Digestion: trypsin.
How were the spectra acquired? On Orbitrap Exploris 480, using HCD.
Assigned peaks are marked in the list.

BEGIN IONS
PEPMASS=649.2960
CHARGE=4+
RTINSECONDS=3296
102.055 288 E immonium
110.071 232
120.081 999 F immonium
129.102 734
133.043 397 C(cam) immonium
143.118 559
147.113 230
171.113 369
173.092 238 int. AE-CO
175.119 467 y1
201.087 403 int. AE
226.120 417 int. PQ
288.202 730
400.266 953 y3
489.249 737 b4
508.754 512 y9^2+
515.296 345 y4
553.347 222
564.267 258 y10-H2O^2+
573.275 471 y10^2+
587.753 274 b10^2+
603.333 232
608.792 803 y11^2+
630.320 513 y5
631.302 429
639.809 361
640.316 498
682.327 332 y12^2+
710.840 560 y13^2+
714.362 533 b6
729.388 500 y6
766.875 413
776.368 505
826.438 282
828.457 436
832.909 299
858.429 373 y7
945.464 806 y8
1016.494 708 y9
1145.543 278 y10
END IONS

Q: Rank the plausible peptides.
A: KLSC[Carbamidomethyl]PQC[Carbamidomethyl]GNEGFAEASEVDDPKR
Posterior probability: 0.99
Close rivals: n/a

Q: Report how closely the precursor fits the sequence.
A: Theoretical m/z 649.2957; mass error +0.5 ppm.

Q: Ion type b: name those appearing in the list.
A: b4, b6 and b10.